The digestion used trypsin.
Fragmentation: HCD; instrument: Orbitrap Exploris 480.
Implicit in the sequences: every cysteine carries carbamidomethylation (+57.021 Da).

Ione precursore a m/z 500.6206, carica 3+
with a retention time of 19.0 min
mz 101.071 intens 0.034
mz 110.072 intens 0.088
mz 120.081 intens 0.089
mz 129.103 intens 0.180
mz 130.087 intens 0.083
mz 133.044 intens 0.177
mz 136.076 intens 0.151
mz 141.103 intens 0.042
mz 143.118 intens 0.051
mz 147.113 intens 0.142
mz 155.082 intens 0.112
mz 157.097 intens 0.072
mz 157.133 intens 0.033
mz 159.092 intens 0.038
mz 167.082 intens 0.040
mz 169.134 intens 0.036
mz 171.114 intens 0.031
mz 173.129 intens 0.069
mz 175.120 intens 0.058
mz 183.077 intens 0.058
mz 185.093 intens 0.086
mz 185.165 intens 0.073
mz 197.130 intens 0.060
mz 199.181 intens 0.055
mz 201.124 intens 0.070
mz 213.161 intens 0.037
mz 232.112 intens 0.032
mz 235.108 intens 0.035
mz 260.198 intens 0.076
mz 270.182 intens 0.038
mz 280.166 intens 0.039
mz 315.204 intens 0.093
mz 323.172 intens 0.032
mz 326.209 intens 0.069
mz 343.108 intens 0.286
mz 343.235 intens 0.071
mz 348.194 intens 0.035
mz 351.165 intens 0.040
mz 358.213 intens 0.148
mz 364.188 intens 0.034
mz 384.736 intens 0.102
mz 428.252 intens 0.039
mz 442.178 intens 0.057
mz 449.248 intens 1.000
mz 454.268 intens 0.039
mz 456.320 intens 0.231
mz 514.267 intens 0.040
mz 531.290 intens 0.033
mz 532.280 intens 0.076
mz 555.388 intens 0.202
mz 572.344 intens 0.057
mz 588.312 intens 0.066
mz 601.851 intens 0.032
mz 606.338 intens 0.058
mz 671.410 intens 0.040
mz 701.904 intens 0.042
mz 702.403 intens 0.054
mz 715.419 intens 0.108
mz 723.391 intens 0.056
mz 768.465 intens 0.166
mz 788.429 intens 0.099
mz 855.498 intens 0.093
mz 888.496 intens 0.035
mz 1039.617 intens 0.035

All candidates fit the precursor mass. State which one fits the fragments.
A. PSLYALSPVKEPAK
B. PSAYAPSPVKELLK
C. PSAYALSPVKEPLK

It's A: PSLYALSPVKEPAK. Matching b and y ions: 13 for A, 4 for B and 4 for C.

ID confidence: 99%
Interpreted peaks:
129.103	y1-H2O
768.465	y7
136.076	Y immonium
147.113	y1
384.736	y7++
855.498	y8
315.204	y3
185.093	b2
130.087	y1-NH3
532.280	b5
157.097	a2
201.124	y2-NH3
572.344	y5
702.403	y13++ 13C
701.904	y13++
167.082	b2-H2O
671.410	y6
514.267	b5-H2O
280.166	b3-H2O
454.268	internal PVKE
428.252	y8++
270.182	a3
348.194	internal LYA
1039.617	y10
364.188	internal SLY
601.851	y11++